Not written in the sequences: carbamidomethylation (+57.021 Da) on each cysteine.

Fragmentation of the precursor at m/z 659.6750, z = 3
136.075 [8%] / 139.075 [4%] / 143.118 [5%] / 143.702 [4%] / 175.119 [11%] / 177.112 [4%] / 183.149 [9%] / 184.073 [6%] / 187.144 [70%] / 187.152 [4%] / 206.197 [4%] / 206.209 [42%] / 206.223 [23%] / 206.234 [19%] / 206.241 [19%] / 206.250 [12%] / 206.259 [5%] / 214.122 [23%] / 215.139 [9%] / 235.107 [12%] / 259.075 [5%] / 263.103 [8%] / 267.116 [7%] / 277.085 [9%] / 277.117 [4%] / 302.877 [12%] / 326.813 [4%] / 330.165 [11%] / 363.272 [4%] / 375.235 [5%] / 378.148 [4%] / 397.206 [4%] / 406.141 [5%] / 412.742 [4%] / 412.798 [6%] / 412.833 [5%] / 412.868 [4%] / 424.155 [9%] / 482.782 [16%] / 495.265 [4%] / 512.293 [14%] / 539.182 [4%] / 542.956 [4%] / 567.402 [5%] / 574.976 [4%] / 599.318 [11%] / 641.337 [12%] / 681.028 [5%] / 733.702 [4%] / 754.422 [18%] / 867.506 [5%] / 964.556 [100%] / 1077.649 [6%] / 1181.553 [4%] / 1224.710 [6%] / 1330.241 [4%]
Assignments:
175.119 y1
187.144 a2
215.139 b2
235.107 internal DF-CO
259.075 internal EM[Oxidation]-H2O
263.103 internal DF
277.085 internal EM[Oxidation]
277.117 internal FE
330.165 b3
375.235 y3
406.141 internal FEM[Oxidation]-H2O
424.155 internal FEM[Oxidation]
482.782 y8²⁺
495.265 y4-NH3
512.293 y4
539.182 internal DFEM[Oxidation]
641.337 y5
754.422 y6
867.506 y7
964.556 y8
1077.649 y9
1224.710 y10
Top hit: TLDFEM[Oxidation]FLPILQ[Deamidated]HISR [very high, 99%]
PTMs: oxidation on M6 and deamidation on Q12
Chemical formula: C91H141N21O26S
Precursor mass error: -2.3 ppm
Source protein: Myosin light chain 4 (Myl4, P09541)
Protein positions: 106-121
Organism: Mus musculus
Order not shown by the fragments: T1-L2, F4-M6, I14-S15

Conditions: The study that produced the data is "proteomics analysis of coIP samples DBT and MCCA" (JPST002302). Species: Mus musculus. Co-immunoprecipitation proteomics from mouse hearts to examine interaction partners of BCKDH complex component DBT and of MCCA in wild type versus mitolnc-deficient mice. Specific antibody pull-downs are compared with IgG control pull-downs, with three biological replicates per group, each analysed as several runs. Recorded for this sample: genotype: wild type; treatment: anti-MCCA antibody pull-down. Enzyme: trypsin. The instrument was Q Exactive, and the fragmentation method was HCD.